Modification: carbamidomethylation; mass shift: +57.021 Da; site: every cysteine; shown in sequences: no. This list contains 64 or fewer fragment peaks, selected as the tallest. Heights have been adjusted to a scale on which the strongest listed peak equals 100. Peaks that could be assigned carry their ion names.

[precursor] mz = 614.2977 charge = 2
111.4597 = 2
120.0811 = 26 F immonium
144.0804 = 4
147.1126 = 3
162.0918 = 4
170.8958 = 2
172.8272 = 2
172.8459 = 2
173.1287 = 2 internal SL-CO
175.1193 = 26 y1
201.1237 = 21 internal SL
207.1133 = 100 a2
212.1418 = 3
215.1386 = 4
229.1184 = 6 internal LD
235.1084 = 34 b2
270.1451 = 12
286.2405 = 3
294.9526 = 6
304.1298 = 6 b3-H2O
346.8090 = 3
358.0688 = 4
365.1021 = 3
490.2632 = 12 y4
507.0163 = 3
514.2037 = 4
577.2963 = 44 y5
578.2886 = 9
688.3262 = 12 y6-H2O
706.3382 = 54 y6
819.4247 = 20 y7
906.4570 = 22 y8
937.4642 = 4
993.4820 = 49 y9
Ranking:
1. SFSSLESSLDR	0.99
Formula: C51H82N14O21 | Mass error: +2.4 ppm | Cleavages seen: 7 of 10 | Source protein: Amyloid-beta A4 precursor protein-binding family B member 3 (APBB3, O95704) | Location: 86-96 | Protein's organism: Homo sapiens | Observed mass: 1226.581 Da

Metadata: Species: Homo sapiens. The sample was digested using trypsin. The fragments were produced by HCD.